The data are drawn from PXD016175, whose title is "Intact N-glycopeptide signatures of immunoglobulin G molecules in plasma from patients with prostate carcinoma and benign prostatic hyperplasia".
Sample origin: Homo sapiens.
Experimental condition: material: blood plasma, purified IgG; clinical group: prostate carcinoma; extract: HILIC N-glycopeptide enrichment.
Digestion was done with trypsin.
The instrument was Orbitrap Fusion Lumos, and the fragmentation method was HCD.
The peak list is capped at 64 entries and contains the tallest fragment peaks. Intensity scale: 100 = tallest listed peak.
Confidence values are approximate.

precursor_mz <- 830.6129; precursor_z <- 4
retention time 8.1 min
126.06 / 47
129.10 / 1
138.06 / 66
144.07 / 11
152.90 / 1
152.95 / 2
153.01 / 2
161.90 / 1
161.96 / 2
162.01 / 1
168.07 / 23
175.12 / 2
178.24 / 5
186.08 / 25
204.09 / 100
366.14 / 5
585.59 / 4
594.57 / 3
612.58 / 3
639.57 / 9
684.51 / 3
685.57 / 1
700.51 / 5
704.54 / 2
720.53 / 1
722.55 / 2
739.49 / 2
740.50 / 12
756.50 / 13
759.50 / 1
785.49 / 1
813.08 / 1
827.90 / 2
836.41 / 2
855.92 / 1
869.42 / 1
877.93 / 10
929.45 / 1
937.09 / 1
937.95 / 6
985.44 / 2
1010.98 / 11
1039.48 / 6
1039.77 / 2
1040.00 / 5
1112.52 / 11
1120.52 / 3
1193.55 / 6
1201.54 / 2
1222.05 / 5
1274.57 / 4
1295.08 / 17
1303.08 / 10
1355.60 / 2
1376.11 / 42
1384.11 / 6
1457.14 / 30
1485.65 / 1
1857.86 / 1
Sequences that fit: no confident match
Neutral mass: 3318.422 Da